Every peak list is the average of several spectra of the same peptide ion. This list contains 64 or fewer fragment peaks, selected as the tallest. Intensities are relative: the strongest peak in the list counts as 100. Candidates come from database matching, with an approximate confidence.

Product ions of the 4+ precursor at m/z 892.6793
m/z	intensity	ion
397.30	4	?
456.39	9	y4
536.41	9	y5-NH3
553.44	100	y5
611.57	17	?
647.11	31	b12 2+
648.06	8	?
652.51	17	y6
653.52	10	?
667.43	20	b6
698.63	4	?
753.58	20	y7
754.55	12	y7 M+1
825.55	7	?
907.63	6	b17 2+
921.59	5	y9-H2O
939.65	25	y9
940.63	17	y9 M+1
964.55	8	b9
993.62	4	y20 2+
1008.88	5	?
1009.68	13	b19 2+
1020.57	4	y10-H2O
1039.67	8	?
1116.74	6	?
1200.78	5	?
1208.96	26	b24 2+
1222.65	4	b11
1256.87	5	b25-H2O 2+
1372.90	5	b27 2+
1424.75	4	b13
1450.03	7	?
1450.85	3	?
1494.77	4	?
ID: RHNSATPAEQ[Deamidated]EAMASAC[Carbamidomethyl]GFGGVDALVDATVPPAIR, probability 65% / RHN[Deamidated]SATPAEQEAMASAC[Carbamidomethyl]GFGGVDALVDATVPPAIR, probability 25%
Same sequence; the site is what is uncertain.

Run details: Sample origin: Zea mays. Fragmentation | HCD. Fragment masses are of low resolution, good to about 0.5 m/z.